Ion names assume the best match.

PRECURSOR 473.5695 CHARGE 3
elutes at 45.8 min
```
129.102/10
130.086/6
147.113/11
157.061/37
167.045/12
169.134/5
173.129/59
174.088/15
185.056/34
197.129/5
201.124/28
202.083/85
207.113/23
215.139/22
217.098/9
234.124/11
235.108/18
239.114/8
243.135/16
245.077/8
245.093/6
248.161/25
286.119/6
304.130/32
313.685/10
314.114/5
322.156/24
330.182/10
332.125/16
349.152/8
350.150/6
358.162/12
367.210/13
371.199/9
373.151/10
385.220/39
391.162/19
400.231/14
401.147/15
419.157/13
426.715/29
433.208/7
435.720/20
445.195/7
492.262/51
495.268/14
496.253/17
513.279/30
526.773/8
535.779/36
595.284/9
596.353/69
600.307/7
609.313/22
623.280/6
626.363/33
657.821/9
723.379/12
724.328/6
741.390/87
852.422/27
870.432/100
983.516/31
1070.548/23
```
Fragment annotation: {"147.113": "y1", "248.161": "y2", "385.220": "y3", "513.279": "y4", "626.363": "y5", "313.685": "y5^2+", "741.390": "y6", "371.199": "y6^2+", "870.432": "y7", "435.720": "y7^2+", "983.516": "y8", "492.262": "y8^2+", "1070.548": "y9", "535.779": "y9^2+", "609.313": "y10^2+", "202.083": "b2", "349.152": "b3", "129.102": "y1-18", "130.086": "y1-17", "367.210": "y3-18", "495.268": "y4-18", "496.253": "y4-17", "723.379": "y6-18", "852.422": "y7-18", "426.715": "y7-18^2+", "526.773": "y9-18^2+", "600.307": "y10-18^2+", "657.821": "y11-17^2+", "185.056": "b2-17", "332.125": "b3-17", "419.157": "b4-17", "174.088": "a2", "173.129": "int SL-28", "201.124": "int SL", "207.113": "int FS-28", "215.139": "int LE-28", "217.098": "int FS-18", "235.108": "int FS", "239.114": "int HT", "243.135": "int LE", "245.077": "int ED", "358.162": "int LED", "445.195": "int SLED"}
Peptide matches:
1. SNFSLEDIQHTK (prob. 99%)
Share of listed intensity explained: 77%
Backbone bonds with an ion: 10 of 11
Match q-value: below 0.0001
Observed mass: 1417.687 Da

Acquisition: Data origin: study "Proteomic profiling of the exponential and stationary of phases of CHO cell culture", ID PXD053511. Species of origin: Cricetulus griseus. Sample conditions: strain: CHO-K1GS (non-antibody producing); material: cell pellet; medium: CD FortiCHO with 4 mM L-glutamine; treatment: cycloheximide before harvest; dose: 100 µg/ml for 5 min; time: 96 h (exponential phase). Digestion protease: trypsin. The instrument in this experiment was Orbitrap Eclipse; ions were fragmented by HCD.